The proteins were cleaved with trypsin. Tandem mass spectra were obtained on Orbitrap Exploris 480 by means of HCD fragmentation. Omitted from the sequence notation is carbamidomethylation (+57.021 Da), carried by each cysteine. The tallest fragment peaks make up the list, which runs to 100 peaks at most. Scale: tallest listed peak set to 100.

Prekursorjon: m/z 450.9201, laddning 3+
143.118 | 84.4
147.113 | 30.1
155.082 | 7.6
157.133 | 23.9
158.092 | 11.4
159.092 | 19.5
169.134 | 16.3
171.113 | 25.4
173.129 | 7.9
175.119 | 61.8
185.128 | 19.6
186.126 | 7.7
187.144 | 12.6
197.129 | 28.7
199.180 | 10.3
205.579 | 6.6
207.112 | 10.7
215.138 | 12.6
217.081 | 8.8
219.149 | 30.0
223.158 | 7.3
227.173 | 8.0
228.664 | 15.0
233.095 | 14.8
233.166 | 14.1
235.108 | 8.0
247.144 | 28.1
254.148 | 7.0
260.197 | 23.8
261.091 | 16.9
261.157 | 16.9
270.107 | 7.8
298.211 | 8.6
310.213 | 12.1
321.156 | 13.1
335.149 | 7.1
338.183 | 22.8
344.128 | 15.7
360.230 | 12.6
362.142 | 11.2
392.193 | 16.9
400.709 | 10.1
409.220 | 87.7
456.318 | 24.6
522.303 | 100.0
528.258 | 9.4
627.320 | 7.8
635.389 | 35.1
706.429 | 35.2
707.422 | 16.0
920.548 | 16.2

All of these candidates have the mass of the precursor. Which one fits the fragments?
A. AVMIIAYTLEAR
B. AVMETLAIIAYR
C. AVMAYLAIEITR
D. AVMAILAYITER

The peptide is AVMETLAIIAYR (B). Series b and y, matched ions: 2 for A, 7 for B, 2 for C and 2 for D.

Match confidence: confident
Peak identities: 175.119 is y1 | 338.183 is y2 | 409.220 is y3 | 522.303 is y4 | 635.389 is y5 | 706.429 is y6 | 171.113 is b2 | 158.092 is y1-NH3 | 321.156 is y2-NH3 | 392.193 is y3-NH3 | 627.320 is b6-H2O | 143.118 is a2 | 157.133 is LA-CO internal | 185.128 is LA internal | 187.144 is TL-CO internal | 197.129 is TL-H2O internal | 207.112 is AY-CO internal | 215.138 is TL internal | 233.095 is ME-CO internal | 235.108 is AY internal | 261.091 is ME internal | 298.211 is LAI internal | 344.128 is MET-H2O internal | 362.142 is MET internal